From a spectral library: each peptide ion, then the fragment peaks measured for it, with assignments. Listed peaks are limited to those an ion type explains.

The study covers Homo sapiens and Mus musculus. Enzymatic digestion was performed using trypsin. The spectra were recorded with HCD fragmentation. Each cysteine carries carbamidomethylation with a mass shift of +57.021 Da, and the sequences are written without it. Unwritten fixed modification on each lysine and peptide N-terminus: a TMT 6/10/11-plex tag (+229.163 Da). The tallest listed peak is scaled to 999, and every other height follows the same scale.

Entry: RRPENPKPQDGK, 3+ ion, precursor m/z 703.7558
230.1694; 520 [intact tag]
376.2769; 98 [y1]
384.7366; 125 [b4 2+]
386.2673; 102 [b1]
433.2968; 790 [y2]
441.7599; 126 [b5 2+]
542.3654; 88 [b2]
614.3679; 98 [y7 2+]
660.3987; 204 [b7-NH3 2+]
668.9138; 120 [b7 2+]
671.3933; 133 [y8 2+]
698.0783; 999 [parent-NH3 3+]
768.4638; 98 [b4]
773.4367; 470 [y5]
784.4467; 100 [y10 2+]
830.4662; 298 [b10-NH3 2+]
838.9813; 664 [b10 2+]
862.4916; 137 [y11 2+]
Match confidence: very high

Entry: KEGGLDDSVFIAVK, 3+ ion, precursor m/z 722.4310
120.0799; 162 [imm(F)]
230.1691; 503 [intact tag]
358.7376; 90 [b2 2+]
376.2745; 653 [y1]
472.2986; 61 [b5 2+]
475.3426; 405 [y2]
529.8150; 388 [b6 2+]
546.3799; 814 [y3]
587.3282; 999 [b7 2+]
587.4229; 61 [b1]
621.8380; 222 [b8-H2O 2+]
630.8445; 882 [b8 2+]
659.4631; 391 [y4]
671.3728; 183 [b9-H2O 2+]
680.3779; 650 [b9 2+]
744.9103; 54 [b10-H2O 2+]
753.9126; 473 [b10 2+]
806.5335; 410 [y5]
810.4512; 102 [b11 2+]
992.6292; 91 [y7]
1058.6128; 82 [b6]
1173.6478; 85 [b7]
1260.6686; 74 [b8]
1359.7587; 74 [b9]
Match confidence: very high

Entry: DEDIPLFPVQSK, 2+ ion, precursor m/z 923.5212
120.0807; 18 [imm(F)]
169.1326; 26 [internal-PV-CO]
183.1490; 29 [internal-IP-CO]
197.1271; 16 [internal-PV]
211.1428; 39 [internal-IP]
230.1691; 343 [intact tag]
325.1881; 38 [internal-PVQ]
345.1966; 122 [b1]
376.2751; 153 [y1]
446.2457; 30 [a2]
463.3069; 148 [y2]
474.2380; 80 [b2]
571.2552; 25 [b3-H2O]
574.3432; 22 [y3-NH3]
589.2659; 999 [b3]
591.3657; 137 [y3]
674.3519; 53 [a4]
690.4370; 27 [y4]
702.3497; 321 [b4]
787.4856; 450 [y5]
799.4005; 90 [b5]
912.4850; 156 [b6]
914.5178; 26 [parent-H2O 2+]
934.5536; 117 [y6]
1031.5560; 46 [a7]
1059.5514; 140 [b7]
1144.6893; 267 [y8]
1257.7668; 56 [y9]
Match confidence: very high

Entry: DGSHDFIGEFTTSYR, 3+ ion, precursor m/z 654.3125
110.0706; 180 [imm(H)]
120.0800; 106 [imm(F)]
136.0751; 41 [imm(Y)]
175.1181; 112 [y1]
203.1016; 42 [internal-TT]
230.1694; 190 [intact tag]
253.0928; 36 [internal-HD]
313.6577; 205 [b4 2+]
321.1561; 36 [y2-NH3]
345.1946; 52 [b1]
362.1665; 32 [b5-H2O 2+]
371.1713; 999 [b5 2+]
444.7063; 132 [b6 2+]
461.2533; 41 [a3]
471.2379; 28 [b3-H2O]
489.2509; 159 [b3]
526.2640; 30 [y4]
627.3104; 76 [y5]
741.3367; 107 [b5]
774.3786; 88 [y6]
888.4114; 35 [b6]
903.4155; 31 [y7]
960.4393; 279 [y8]
961.4440; 294 [y8 isotope]
1073.5250; 90 [y9]
1220.5942; 40 [y10]
1221.5892; 54 [y10 isotope]
Match confidence: very high

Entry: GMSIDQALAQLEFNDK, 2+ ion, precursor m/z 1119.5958
200.1023; 32 [internal-QA]
230.1696; 999 [intact tag]
244.0921; 38 [internal-DQ]
259.1961; 48 [a1]
287.1911; 190 [b1]
313.1867; 41 [internal-QAL]
315.1290; 30 [internal-DQA]
376.2751; 738 [y1]
390.2364; 147 [a2]
418.2316; 201 [b2]
477.2685; 114 [a3]
487.2535; 30 [b3-H2O]
491.3022; 135 [y2]
505.2637; 354 [b3]
590.3528; 120 [a4]
600.3351; 27 [b4-H2O]
605.3452; 151 [y3]
618.3474; 145 [b4]
733.3738; 652 [b5]
752.4127; 214 [y4]
833.4357; 75 [a6]
861.4326; 311 [b6]
881.4543; 123 [y5]
904.4728; 78 [a7]
932.4681; 324 [b7]
994.5383; 102 [y6]
1017.5542; 37 [a8]
1018.5568; 42 [a8 isotope]
1045.5521; 203 [b8]
1105.5769; 44 [y7-NH3]
1111.0879; 43 [parent-NH3 2+]
1116.5886; 129 [b9]
1122.5963; 60 [y7]
1193.6309; 96 [y8]
1194.6340; 107 [y8 isotope]
1244.6483; 76 [b10]
1245.6519; 94 [b10 isotope]
1306.7100; 32 [y9]
1357.7349; 35 [b11]
1358.7299; 36 [b11 isotope]
1377.7429; 26 [y10]
Match confidence: very high

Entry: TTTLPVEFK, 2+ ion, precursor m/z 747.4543
230.1697; 999 [intact tag]
303.2232; 90 [a1]
326.1714; 48 [internal-PVE]
331.2173; 176 [b1]
376.2757; 321 [y1]
432.2652; 127 [b2]
505.3184; 110 [a3]
515.3038; 88 [b3-H2O]
523.3435; 232 [y2]
533.3127; 396 [b3]
618.4005; 117 [a4]
628.3897; 59 [b4-H2O]
646.3963; 300 [b4]
652.3860; 158 [y3]
738.9415; 74 [parent-NH3 2+]
848.5062; 381 [y5]
961.5838; 37 [y6]
971.5587; 45 [b7]
Match confidence: very high